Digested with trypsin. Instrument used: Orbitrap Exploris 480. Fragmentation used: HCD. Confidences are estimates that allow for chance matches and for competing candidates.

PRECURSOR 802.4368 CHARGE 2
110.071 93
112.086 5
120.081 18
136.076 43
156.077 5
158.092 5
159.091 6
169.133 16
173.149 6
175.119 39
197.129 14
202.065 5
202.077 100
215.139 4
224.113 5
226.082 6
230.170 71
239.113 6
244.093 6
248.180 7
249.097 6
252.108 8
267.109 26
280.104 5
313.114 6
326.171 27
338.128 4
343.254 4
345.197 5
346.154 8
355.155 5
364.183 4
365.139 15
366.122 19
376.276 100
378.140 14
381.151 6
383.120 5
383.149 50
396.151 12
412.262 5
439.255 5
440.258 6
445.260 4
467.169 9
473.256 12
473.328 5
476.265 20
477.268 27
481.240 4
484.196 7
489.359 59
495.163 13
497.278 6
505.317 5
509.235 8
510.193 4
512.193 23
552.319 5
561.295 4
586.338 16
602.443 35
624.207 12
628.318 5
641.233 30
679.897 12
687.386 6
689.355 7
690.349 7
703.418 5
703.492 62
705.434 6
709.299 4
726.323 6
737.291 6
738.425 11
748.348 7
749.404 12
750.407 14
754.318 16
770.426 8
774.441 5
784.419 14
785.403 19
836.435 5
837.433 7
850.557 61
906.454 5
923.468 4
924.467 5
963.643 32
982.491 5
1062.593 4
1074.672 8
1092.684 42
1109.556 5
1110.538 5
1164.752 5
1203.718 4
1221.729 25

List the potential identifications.
MNHEELFTLLK(+229.16) (99%)

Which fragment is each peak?
376.276 -> y1 | 489.359 -> y2 | 602.443 -> y3 | 703.492 -> y4 | 850.557 -> y5 | 963.643 -> y6 | 1092.684 -> y7 | 1221.729 -> y8 | 679.897 -> y9++ | 383.149 -> b3 | 512.193 -> b4 | 641.233 -> b5 | 754.318 -> b6 | 1074.672 -> y7-H2O | 1203.718 -> y8-H2O | 365.139 -> b3-H2O | 366.122 -> b3-NH3 | 495.163 -> b4-NH3 | 624.207 -> b5-NH3 | 737.291 -> b6-NH3 | 355.155 -> a3 | 484.196 -> a4 | 726.323 -> a6 | 197.129 -> internal-TL-H2O | 215.139 -> internal-TL | 224.113 -> internal-NH-CO | 239.113 -> internal-HE-CO | 249.097 -> internal-HE-H2O | 252.108 -> internal-NH | 267.109 -> internal-HE | 378.140 -> internal-HEE-H2O | 381.151 -> internal-NHE | 396.151 -> internal-HEE | 509.235 -> internal-HEEL | 510.193 -> internal-NHEE | 110.071 -> Imm-H | 120.081 -> Imm-F | 230.170 -> whole tag

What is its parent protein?
Acyl carrier protein (EG352_08185, A0A1Z3W2D6, Chryseobacterium indologenes), residues 10 to 20 (shared; other genes: 1).

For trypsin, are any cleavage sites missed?
No, none.

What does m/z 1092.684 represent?
Peak at m/z 1092.684, assigned y7: the last 7 residues (ELFTLLK), charge 1+.